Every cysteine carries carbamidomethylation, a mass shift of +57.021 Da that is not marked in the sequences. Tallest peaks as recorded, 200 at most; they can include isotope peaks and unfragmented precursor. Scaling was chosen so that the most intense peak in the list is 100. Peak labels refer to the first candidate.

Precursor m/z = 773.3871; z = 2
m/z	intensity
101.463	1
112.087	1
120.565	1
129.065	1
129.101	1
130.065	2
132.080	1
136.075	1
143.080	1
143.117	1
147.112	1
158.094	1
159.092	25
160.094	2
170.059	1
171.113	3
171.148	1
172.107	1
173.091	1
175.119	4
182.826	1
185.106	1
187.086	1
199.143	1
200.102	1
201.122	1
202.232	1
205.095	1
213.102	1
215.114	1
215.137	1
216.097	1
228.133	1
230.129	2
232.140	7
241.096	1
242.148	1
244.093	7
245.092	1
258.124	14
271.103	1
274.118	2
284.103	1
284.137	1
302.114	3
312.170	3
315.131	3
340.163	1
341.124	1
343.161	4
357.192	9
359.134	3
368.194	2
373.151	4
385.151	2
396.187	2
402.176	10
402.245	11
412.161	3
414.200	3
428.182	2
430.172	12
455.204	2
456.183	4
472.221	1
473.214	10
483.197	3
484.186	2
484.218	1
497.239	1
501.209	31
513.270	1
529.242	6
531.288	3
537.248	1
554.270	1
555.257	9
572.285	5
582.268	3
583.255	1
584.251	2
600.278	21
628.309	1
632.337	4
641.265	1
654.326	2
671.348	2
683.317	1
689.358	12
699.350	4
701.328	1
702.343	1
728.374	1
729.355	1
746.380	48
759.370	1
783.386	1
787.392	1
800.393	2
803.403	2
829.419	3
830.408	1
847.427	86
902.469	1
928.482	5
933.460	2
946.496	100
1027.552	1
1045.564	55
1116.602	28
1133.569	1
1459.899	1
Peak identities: imm(R-NH3) (112.087); b2 (129.065); internal AV-CO (143.117); y1-NH3 (158.094); imm(W) (159.092); imm(W) isotope (160.094); internal AV (171.113); internal VV-CO (171.148); y1 (175.119); internal VV (199.143); internal VT (201.122); y2-NH3 (215.114); a3 (216.097); internal GIG (228.133); internal WA-CO (230.129); y2 (232.140); b3 (244.093); internal WA (258.124); internal DW-CO (274.118); internal DW (302.114); internal WAV (357.192); internal GDW (359.134); internal DWA (373.151); a4 (402.176); y4 (402.245); b4-H2O (412.161); b4 (430.172); internal DWAV (472.221); a5 (473.214); b5-H2O (483.197); b5 (501.209); y5 (531.288); a6 (572.285); b6-H2O (582.268); b6 (600.278); y6 (632.337); y7-H2O (671.348); y7 (689.358); b7 (699.350); y8-H2O (728.374); y8-NH3 (729.355); y8 (746.380); b8 (800.393); y9-H2O (829.419); y9-NH3 (830.408); y9 (847.427); y10-H2O (928.482); y10 (946.496); y11-H2O (1027.552); y11 (1045.564); y12 (1116.602)
Top candidate: AGDWAVVTGGTEGIGR
Match confidence: 0.99
PTMs: none | Elemental formula: C66H104N20O23 | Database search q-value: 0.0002 | From protein: Short-chain dehydrogenase, putative (Tb05.30H13.140, Q57VE2) | Precursor neutral mass: 1544.760 Da | Order not fixed by the main ion series: A1-G2, G13-I14

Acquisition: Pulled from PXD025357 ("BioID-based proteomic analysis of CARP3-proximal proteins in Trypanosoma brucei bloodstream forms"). The sample was prepared from Trypanosoma brucei. Experimental condition: material: cells; time: bloodstream form. The digesting enzyme was trypsin. MS/MS acquired on Q Exactive. These are deconvoluted peaks, so an ion of higher charge, the precursor included, can appear at its 1+ m/z.